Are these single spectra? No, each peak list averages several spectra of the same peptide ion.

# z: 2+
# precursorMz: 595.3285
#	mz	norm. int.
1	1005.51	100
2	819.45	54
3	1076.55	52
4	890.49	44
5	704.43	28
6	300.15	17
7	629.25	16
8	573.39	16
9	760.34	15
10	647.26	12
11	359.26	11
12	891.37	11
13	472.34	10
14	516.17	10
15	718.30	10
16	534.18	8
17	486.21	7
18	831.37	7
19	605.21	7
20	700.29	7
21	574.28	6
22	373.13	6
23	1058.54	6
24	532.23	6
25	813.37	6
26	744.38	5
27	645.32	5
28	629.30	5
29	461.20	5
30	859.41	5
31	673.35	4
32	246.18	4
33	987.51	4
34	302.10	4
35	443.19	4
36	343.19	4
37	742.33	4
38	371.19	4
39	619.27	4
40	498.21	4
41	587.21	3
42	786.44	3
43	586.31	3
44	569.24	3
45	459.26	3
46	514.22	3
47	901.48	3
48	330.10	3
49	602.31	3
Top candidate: LADADMTLLVK
Confidence: 0.99
Not ruled out: none
Calculated monoisotopic mass: 1188.6424 Da
Bonds covered: 9 of 10
Peak labels:
y9	1005.51
y7	819.45
y10	1076.55
y8	890.49
y6	704.43
b3	300.15
y5	573.39
y3	359.26
y4	472.34
b7	718.30
b5	486.21
b8	831.37
b7-H2O	700.29
int(ADAD)	373.13
y10-H2O	1058.54
b8-H2O	813.37
int(DMTL)	461.20
y2	246.18
y9-H2O	987.51
int(DAD)	302.10
a4	343.19
b4	371.19
precursor-H2O^2	586.31
int(MTLL)	459.26

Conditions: Sample: Zea mays. Fragmentation mode: CID.